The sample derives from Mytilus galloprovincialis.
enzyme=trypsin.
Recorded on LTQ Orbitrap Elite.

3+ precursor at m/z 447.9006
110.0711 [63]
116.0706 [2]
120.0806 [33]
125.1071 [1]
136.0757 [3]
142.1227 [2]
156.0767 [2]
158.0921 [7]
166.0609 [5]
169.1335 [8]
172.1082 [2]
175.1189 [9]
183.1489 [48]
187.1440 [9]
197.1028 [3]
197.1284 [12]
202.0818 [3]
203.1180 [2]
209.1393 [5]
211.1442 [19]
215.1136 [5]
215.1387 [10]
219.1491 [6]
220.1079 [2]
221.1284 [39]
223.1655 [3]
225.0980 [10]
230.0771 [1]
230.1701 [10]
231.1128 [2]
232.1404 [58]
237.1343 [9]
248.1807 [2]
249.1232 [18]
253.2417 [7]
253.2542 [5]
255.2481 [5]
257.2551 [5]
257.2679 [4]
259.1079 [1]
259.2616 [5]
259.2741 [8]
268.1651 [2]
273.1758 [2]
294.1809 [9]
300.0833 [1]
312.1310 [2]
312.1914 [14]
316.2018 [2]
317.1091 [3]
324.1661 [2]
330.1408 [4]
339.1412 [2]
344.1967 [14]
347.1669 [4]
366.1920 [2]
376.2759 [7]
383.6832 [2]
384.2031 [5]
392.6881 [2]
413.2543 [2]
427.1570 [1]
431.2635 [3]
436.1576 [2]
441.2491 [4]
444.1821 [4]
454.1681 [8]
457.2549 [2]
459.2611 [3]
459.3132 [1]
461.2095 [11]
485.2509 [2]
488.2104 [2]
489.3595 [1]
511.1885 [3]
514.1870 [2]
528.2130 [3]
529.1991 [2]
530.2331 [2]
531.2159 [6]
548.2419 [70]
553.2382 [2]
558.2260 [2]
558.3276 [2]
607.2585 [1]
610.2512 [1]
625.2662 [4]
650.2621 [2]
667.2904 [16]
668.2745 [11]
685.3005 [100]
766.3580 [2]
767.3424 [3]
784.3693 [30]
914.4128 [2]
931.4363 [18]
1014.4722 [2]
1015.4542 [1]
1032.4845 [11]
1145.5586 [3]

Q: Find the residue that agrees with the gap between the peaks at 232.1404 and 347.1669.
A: The spacing of 115.0265 matches aspartate (D), whose residue mass is 115.0269.

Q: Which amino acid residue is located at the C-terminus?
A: Residue: arginine (R).

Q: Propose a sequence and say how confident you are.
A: VPLTFVHSNDGR 0.99

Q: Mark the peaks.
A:
immonium H 110.0711
immonium F 120.0806
y1-NH3 158.0921
a2 169.1335
y1 175.1189
internal PL-CO 183.1489
internal LT-CO 187.1440
internal HS-CO 197.1028
b2 197.1284
internal SN 202.0818
internal VH-CO 209.1393
internal PL 211.1442
y2-NH3 215.1136
internal LT 215.1387
internal TF-CO 221.1284
internal HS 225.0980
internal ND 230.0771
internal TF-H2O 231.1128
y2 232.1404
internal VH 237.1343
internal TF 249.1232
internal PLT-H2O 294.1809
internal PLT 312.1914
internal SND 317.1091
internal VHS 324.1661
y3-NH3 330.1408
internal HSN 339.1412
y3 347.1669
y7-H2O++ 383.6832
internal FVH 384.2031
y7++ 392.6881
b8++ 441.2491
y4-NH3 444.1821
internal HSND 454.1681
internal PLTF 459.2611
y4 461.2095
internal TFVH 485.2509
y5-H2O 530.2331
y5-NH3 531.2159
y5 548.2419
b5 558.3276
y6-H2O 667.2904
y6-NH3 668.2745
y6 685.3005
y7-H2O 766.3580
y7-NH3 767.3424
y7 784.3693
y8-NH3 914.4128
y8 931.4363
y9-H2O 1014.4722
y9-NH3 1015.4542
y9 1032.4845
y10 1145.5586

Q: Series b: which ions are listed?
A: b2, b5 and b8.

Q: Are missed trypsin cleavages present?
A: None.